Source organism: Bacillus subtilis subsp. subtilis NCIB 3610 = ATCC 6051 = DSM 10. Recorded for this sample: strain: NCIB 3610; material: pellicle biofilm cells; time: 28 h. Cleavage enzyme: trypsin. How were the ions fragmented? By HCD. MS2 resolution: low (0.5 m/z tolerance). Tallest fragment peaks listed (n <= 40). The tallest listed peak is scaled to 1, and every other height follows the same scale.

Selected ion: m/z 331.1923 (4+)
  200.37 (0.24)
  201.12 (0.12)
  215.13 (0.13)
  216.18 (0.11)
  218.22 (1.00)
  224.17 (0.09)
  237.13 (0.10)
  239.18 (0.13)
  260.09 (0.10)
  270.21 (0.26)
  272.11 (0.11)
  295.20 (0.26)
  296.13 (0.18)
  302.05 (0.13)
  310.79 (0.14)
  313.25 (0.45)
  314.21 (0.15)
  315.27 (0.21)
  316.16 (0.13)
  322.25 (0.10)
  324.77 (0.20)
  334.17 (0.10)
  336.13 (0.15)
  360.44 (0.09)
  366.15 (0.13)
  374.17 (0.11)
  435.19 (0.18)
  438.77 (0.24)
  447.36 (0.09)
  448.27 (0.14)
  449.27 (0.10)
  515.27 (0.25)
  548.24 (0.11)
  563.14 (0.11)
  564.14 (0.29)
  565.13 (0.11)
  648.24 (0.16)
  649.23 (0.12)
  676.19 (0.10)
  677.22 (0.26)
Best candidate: AKLPTHVEIDAK
Certainty: 99%
PTMs: none | Formula: C59H100N16O18 | Intensity explained: 24% | Cleavages seen: 3 of 11 | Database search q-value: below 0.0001 | Species: Bacillus subtilis | Measured neutral mass: 1320.740 Da | Order not fixed by the main ion series: A1-L3, P4-E8, I9-D10, A11-K12
What each peak is:
m/z 218.22: y2+
m/z 313.25: b3+
m/z 438.77: b8++